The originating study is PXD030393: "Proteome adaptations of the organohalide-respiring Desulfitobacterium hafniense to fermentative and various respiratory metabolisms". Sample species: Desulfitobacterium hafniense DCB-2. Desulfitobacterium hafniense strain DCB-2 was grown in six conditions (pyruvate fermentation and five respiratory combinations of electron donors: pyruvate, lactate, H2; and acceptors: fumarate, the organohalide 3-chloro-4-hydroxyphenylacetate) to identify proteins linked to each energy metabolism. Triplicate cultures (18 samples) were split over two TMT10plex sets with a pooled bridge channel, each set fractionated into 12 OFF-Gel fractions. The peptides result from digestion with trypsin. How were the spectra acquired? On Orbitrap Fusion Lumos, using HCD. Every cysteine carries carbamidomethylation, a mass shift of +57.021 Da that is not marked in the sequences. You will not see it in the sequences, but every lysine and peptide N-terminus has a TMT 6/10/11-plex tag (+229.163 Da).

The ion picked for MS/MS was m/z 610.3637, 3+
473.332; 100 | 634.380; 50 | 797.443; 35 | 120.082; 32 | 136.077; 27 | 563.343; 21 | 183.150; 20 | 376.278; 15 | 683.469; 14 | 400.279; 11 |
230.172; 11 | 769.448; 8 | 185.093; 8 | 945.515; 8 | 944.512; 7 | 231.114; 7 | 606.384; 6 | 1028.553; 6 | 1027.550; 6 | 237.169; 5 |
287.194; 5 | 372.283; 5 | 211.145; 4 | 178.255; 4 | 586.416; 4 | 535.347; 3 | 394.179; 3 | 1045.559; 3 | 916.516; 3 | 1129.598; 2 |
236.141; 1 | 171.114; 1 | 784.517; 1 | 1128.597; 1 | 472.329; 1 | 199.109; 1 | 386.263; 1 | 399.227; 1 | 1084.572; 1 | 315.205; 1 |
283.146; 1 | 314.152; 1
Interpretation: GIYAYFTTPIPK (confidence 99%)
Monoisotopic mass: 1828.0541 Da; Backbone bonds with an ion: 11 of 11; Organism: Desulfitobacterium hafniense; Neutral mass: 1828.069 Da; Stretches of unproven order: none
Interpreted peaks: 120.08 = F immonium, 136.08 = Y immonium, 171.11 = TP-CO internal, 183.15 = PI-CO internal, 199.11 = TP internal, 211.15 = PI internal, 230.17 = intact tag, 237.17 = y2^2, 287.19 = b1, 372.28 = a2, 376.28 = y1, 400.28 = b2, 473.33 = y2, 535.35 = a3, 563.34 = b3, 586.42 = y3, 606.38 = a4, 634.38 = b4, 683.47 = y4, 769.45 = a5, 784.52 = y5, 797.44 = b5, 916.52 = a6, 944.51 = b6, 945.52 = b6 iso1, 1027.55 = b7-H2O, 1028.55 = b7-H2O iso1, 1045.56 = b7, 1128.60 = b8-H2O, 1129.60 = b8-H2O iso1